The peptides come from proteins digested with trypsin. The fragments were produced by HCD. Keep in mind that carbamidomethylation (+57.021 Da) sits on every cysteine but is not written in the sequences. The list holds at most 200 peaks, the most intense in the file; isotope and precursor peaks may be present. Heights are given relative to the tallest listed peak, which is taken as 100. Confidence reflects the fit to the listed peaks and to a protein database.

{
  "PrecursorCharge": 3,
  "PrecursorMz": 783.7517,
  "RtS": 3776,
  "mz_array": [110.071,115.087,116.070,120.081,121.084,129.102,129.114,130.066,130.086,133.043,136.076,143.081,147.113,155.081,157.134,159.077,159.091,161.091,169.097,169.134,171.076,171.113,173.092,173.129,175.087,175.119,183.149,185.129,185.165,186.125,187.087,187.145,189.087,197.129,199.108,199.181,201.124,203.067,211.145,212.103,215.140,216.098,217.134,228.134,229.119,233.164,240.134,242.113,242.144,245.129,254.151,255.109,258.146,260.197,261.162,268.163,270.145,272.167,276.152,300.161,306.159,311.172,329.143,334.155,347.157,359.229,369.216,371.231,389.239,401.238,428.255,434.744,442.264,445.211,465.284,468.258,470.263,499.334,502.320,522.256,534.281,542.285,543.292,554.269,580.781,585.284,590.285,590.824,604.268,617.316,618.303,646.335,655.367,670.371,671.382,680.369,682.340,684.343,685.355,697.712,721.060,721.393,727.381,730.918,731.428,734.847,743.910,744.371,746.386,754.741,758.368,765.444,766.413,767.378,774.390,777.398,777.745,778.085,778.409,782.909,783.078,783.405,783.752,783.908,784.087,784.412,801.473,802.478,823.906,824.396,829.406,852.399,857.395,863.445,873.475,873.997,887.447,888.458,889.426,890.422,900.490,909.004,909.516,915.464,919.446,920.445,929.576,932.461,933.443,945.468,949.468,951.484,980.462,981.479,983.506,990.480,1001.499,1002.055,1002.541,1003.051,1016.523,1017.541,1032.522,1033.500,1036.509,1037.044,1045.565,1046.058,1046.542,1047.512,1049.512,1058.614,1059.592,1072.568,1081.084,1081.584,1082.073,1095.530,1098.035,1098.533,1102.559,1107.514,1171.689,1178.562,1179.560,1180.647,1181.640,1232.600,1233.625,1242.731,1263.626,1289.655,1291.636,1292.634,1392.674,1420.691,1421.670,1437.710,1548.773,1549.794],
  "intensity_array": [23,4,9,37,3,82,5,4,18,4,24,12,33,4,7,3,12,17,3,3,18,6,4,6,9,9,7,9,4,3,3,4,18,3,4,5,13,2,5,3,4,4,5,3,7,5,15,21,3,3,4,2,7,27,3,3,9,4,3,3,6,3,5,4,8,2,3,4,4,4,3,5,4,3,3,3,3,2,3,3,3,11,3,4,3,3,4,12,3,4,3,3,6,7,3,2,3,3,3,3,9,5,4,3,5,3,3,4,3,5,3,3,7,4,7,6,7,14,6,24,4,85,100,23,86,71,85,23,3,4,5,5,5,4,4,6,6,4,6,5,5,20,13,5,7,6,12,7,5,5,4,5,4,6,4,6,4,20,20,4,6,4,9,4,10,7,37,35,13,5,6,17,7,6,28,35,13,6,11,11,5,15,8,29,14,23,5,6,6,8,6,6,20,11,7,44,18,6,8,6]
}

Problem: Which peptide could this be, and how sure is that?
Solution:
- STASWAERFAALEKPTTLELK: very high, 99%

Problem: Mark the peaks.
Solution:
783.752 → precursor^3
784.087 → precursor^3 M+1
801.473 → y(7)
129.102 → y(1)-H2O
1420.691 → b(13)
1045.565 → y(18)^2
120.081 → imm(F)
1081.584 → y(19)^2 M+1
1046.058 → y(18)^2 M+1
147.113 → y(1)
1178.562 → b(11)
1081.084 → y(19)^2
260.197 → y(2)
802.478 → y(7) M+1
242.113 → b(3)-H2O
1002.055 → y(17)^2
909.004 → y(16)^2
1291.636 → b(12)
189.087 → b(2)
171.076 → b(2)-H2O
130.086 → y(1)-NH3
161.091 → a(2)
1058.614 → y(9)
240.134 → int. EK-H2O
1107.514 → b(10)
778.085 → precursor-NH3^3
1179.560 → b(11) M+1
929.576 → y(8)
143.081 → int. AA
159.091 → imm(W)
542.285 → int. PTTLE
1292.634 → b(12) M+1
1036.509 → b(19)-H2O^2
721.060 → y(19)^3
185.129 → int. AL
1171.689 → y(10)
347.157 → b(4)
1548.773 → b(14)
1242.731 → y(11)
777.745 → precursor-H2O^3
258.146 → int. EK
1037.044 → y(18)-NH3^2
157.134 → int. AL-CO
171.113 → int. PT-CO
889.426 → b(8)
1072.568 → y(19)-NH3^2
655.367 → int. PTTLEL
129.114 → imm(R)
890.422 → b(8) M+1
721.393 → y(19)^3 M+1
915.464 → b(17)-H2O^2
754.741 → y(20)^3
329.143 → b(4)-H2O
900.490 → y(16)-NH3^2
173.092 → int. TA
215.140 → int. TL
401.238 → y(7)^2
187.145 → int. TL-CO
115.087 → int. AA-CO
199.108 → int. PT
371.231 → y(3)-H2O
389.239 → y(3)
155.081 → int. TA-H2O
554.269 → b(10)^2
442.264 → int. ALEK
730.918 → y(13)^2
445.211 → b(8)^2
465.284 → y(8)^2
580.781 → b(11)-H2O^2
159.077 → int. AS
197.129 → int. TL-H2O
604.268 → b(6)
502.320 → y(4)
646.335 → b(12)^2
121.084 → imm(F) M+1
543.292 → int. PTTLE M+1